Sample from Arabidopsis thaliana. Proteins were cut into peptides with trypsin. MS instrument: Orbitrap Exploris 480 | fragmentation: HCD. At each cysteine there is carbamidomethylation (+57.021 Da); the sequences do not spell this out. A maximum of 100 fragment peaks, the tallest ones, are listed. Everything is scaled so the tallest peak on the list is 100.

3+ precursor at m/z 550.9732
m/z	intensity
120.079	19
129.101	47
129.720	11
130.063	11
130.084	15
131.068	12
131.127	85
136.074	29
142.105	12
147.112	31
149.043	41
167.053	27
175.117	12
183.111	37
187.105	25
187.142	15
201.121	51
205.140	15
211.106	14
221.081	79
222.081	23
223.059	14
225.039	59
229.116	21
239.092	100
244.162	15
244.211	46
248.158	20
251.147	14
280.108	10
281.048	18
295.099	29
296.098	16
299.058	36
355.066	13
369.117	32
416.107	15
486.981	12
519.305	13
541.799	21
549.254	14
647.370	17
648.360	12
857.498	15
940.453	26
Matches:
- EVVEIHSPLQTAVTK	90%
PTMs: none | Formula: C73H123N19O24 | Calculated mass: 1649.8988 Da | Mass error: -0.6 ppm | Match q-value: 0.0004 | Order taken from the database: E1-V2, V3-S7, P8-L9, T11-V13
Explained peaks:
  129.10 y1-H2O
  130.08 y1-NH3
  147.11 y1
  201.12 a2
  211.11 b2-H2O
  229.12 b2
  248.16 y2
  519.31 y5
  647.37 y6
  857.50 y8